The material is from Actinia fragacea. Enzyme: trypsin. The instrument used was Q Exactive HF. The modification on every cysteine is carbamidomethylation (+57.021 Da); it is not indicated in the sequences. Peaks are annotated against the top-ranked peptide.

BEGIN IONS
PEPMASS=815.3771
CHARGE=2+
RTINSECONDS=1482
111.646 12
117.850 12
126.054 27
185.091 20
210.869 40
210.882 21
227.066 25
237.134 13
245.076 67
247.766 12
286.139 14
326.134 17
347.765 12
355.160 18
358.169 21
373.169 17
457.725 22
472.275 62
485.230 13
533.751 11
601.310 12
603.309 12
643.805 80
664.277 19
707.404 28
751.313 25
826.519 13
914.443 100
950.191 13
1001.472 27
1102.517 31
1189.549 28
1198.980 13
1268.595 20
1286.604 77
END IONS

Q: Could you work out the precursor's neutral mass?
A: The m/z less the proton mass (1.00728), all multiplied by 2, is 1628.740 Da.

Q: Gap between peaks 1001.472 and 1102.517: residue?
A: A gap of 101.045 fits threonine (T), residue mass 101.048.

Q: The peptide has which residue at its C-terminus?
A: Lysine, i.e. K.

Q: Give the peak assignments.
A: 472.275 y4, 601.310 y5 +E, 914.443 y8 +PSE, 457.725 y8 2+, 1001.472 y9 +S, 1102.517 y10 +T, 1189.549 y11 +S, 1286.604 y12 +P, 643.805 y12 2+, 245.076 b2 +ED, 1268.595 y12-H2O, 227.066 b2-H2O, 326.134 b3-H2O, 185.091 int. PS, 286.139 int. PST, 373.169 int. PSTS

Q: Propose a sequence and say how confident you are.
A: EDVPSTSPSEEPVEK, 99%

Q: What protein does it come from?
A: Cytosolic 5'-nucleotidase 1A-like isoform X1 (LOC116304153, A0A6P8IS18, Actinia tenebrosa), residues 77 to 91.

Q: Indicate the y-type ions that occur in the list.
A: y4, y5, y8, y9, y10, y11 and y12.

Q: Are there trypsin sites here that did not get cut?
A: There are none.

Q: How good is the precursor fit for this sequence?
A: Using the theoretical m/z of 815.3781, one obtains an error of -1.3 ppm.